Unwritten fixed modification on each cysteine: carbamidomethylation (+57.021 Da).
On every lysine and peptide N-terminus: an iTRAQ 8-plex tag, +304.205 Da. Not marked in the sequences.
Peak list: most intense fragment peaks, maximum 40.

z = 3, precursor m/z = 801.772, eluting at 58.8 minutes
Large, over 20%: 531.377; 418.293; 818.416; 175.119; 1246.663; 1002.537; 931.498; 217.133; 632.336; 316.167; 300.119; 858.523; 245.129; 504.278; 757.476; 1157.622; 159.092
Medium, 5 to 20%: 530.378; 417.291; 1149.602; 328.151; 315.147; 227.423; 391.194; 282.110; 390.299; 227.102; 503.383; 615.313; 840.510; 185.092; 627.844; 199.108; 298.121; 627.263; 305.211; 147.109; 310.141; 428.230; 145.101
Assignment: LLPETPSDPFAIWQITDR
P(correct): 0.90
Other possibilities: -
Modifications: only the fixed ones
Molecular formula: C104[13C]7H171N26[15N]O32
Bond coverage: 13 of 17
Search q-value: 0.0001
Matched peaks:
175.119 y1
391.194 y3
504.278 y4
632.336 y5
818.416 y6
931.498 y7
1002.537 y8
1149.602 y9
1246.663 y10
418.293 b1
531.377 b2
757.476 b4
858.523 b5
615.313 y5-NH3
840.510 b5-H2O
390.299 a1
503.383 a2
185.092 int. PS
199.108 int. TP
217.133 int. PF-CO
227.102 int. PE
245.129 int. PF
282.110 int. PSD-H2O
300.119 int. PSD
310.141 int. PET-H2O
315.147 int. WQ
316.167 int. PFA
328.151 int. PET
428.230 int. IWQ
627.263 int. PETPSD
159.092 immonium W
305.211 whole tag

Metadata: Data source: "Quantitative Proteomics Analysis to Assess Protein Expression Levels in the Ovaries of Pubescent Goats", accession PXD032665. Sampled organism(s): Capra hircus. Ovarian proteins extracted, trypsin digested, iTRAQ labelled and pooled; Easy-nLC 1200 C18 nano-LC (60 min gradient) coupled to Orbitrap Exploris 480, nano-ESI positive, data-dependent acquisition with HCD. Experimental condition: strain: Anhui white goat; material: ovary; itraq mix: prepubertal and pubertal ovaries. Peptides were produced with trypsin as the protease.